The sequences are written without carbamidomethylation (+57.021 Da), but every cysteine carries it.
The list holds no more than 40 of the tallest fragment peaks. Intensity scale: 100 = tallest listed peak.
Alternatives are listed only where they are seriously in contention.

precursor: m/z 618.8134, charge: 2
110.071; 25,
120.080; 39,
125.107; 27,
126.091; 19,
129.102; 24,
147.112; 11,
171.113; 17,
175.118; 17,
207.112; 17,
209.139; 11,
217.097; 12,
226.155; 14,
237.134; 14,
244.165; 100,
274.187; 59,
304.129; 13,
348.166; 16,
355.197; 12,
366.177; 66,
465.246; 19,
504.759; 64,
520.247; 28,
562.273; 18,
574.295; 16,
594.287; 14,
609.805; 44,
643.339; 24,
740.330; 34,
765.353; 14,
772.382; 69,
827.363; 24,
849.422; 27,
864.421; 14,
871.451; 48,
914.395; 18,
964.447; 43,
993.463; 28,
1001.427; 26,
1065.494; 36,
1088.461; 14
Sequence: LN[Deamidated]HVEGAAAEPK
Match probability: 0.99
Modified residues: deamidation on N2
Error: -1.9 ppm
Matched intensity: 56%
Bond coverage: 8 of 11
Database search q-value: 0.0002
Residues whose order the peaks leave open: G6-A9
Labelled peaks: y2 = 244.165, y8 = 772.382, b3 = 366.177, y10^2 = 504.759, y9 = 871.451, precursor-H2O^2 = 609.805, b10 = 993.463, imm H = 110.071, y7 = 643.339, y1-H2O = 129.102, b4 = 465.246, y11^2 = 562.273, b3-H2O = 348.166, b5 = 594.287, int. HV = 237.134, y2-H2O = 226.155, b9 = 864.421, y3-H2O = 355.197, y1 = 147.112, int. HV-CO = 209.139

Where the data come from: The specimen is from Prevotella intermedia ATCC 25611 = DSM 20706. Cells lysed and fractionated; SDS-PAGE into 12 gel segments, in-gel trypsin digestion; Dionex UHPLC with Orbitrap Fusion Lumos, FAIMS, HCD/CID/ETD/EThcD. Conditions of this sample: strain: ATCC 25611. Protease: trypsin. The data come from Orbitrap Fusion Lumos.